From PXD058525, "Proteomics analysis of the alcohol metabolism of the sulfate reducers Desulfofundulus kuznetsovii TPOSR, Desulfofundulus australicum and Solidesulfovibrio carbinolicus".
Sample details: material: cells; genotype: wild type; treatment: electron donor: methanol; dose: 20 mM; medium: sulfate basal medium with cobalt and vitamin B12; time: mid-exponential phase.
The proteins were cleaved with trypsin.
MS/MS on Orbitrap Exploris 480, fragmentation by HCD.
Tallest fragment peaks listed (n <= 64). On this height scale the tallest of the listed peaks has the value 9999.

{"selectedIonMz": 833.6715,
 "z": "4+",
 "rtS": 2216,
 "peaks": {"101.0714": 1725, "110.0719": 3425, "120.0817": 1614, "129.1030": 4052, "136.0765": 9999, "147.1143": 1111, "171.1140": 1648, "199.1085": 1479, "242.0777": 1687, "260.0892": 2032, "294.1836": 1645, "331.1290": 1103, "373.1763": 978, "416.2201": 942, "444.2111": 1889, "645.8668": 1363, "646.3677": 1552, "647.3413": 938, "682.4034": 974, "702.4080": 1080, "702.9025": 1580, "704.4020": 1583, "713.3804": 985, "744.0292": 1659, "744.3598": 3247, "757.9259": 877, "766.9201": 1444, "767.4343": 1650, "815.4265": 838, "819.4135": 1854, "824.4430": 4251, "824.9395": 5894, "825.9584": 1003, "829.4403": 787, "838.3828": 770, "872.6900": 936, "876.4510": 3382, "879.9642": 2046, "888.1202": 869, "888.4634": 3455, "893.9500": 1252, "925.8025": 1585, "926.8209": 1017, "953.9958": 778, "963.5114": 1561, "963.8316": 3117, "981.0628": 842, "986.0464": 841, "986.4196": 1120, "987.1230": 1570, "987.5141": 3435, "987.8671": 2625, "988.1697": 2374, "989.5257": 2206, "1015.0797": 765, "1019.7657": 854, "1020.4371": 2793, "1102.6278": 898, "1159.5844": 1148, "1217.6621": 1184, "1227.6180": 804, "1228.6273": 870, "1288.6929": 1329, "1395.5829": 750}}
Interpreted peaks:
| m/z | ion |
|---|---|
| 704.4020 | y6 |
| 819.4135 | y7 +D |
| 876.4510 | y8 +G |
| 989.5257 | y9 +L |
| 1102.6278 | y10 +I |
| 1217.6621 | y11 +D |
| 1288.6929 | y12 +A |
| 713.3804 | y13²⁺ +H |
| 1227.6180 | y22²⁺ |
| 888.1202 | y24³⁺ +AH |
| 925.8025 | y25³⁺ +L |
| 963.5114 | y26³⁺ +I |
| 260.0892 | b3 +GSD |
| 373.1763 | b4 +L |
| 444.2111 | b5 +A |
| 744.0292 | b21³⁺ |
| 1228.6273 | b23²⁺ +IL |
| 953.9958 | y18-H2O²⁺ |
| 242.0777 | b3-H2O |
| 416.2201 | a5 |
| 101.0714 | imm(Q) |
| 110.0719 | imm(H) |
| 136.0765 | imm(Y) |
| 744.3598 | b21³⁺ iso1 |
Best candidate: GSDLAILAHHYQTDDVVAHADILGDSLELSR
Probability correct: 90%
Alternative assignments: -
Modified residues: none | Molecular formula: C144H227N41O50 | Monoisotopic mass: 3330.6480 Da | Precursor error: +2.7 ppm | Explained intensity: 41% | Backbone bonds with an ion: 14 of 30 | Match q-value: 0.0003 | Protein match: Quinolinate synthase (C3Y92_08320, A0A4P6HK20) | Measured neutral mass: 3330.657 Da